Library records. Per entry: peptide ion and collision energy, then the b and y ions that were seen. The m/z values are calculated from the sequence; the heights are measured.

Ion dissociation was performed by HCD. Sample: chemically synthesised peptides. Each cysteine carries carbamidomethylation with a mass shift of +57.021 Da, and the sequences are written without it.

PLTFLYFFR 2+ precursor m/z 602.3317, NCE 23
{175.119, 49} [y1] {211.144, 598} [b2] {312.192, 295} [b3] {322.187, 51} [y2]
{459.260, 145} [b4] {469.256, 118} [y3] {497.263, 23} [y7++] {553.805, 16} [y8++]
{572.344, 151} [b5] {632.319, 434} [y4] {735.408, 59} [b6] {745.403, 279} [y5]
{882.476, 15} [b7] {892.472, 365} [y6] {993.519, 1000} [y7] {1029.544, 13} [b8]
{1106.603, 142} [y8]

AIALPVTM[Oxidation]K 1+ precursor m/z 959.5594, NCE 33
{147.113, 84} [y1] {185.128, 421} [b2] {256.166, 984} [b3] {294.148, 233} [y2]
{395.196, 447} [y3] {466.302, 124} [b5] {591.317, 1000} [y5] {704.401, 161} [y6]

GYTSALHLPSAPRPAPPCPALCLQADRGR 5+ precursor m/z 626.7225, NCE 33
{130.085, 40} [y3+++] {175.119, 83} [y1] {194.624, 151} [y3++] {221.092, 135} [b2]
{232.140, 22} [y2] {322.140, 36} [b3] {388.242, 56} [y3] {408.228, 18} [y7++]
{419.556, 51} [y11+++] {488.243, 60} [y8++] {505.250, 10} [y13+++] {537.601, 33} [y14+++]
{544.785, 78} [y9++] {549.783, 12} [b11++] {580.304, 70} [y10++] {628.830, 558} [y11++]
{678.016, 59} [y18+++] {701.695, 24} [y19+++] {702.364, 39} [y6] {708.845, 36} [y12++]
{730.352, 19} [b7] {730.706, 69} [y20+++] {757.372, 87} [y13++] {760.404, 214} [b15++]
{763.056, 1000} [y21+++] {800.751, 257} [y22+++] {805.898, 30} [y14++] {841.417, 25} [y15++]
{843.436, 31} [b8] {846.437, 155} [y23+++] {889.943, 61} [y16++] {937.473, 19} [b18++]
{940.489, 21} [b9]

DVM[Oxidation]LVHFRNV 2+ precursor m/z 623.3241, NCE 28
{118.086, 54} [y1] {215.103, 141} [b2] {232.129, 39} [y2] {336.682, 48} [y5++]
{362.138, 595} [b3] {386.217, 41} [y6++] {388.230, 163} [y3] {442.759, 55} [y7++]
{475.222, 341} [b4] {507.763, 144} [b8++] {516.276, 534} [y8++] {535.299, 376} [y4]
{564.785, 175} [b9++] {565.811, 207} [y9++] {574.291, 304} [b5] {672.358, 1000} [y5]
{711.349, 147} [b6] {771.426, 474} [y6] {858.418, 43} [b7] {884.510, 309} [y7]
{1014.519, 37} [b8] {1031.546, 134} [y8]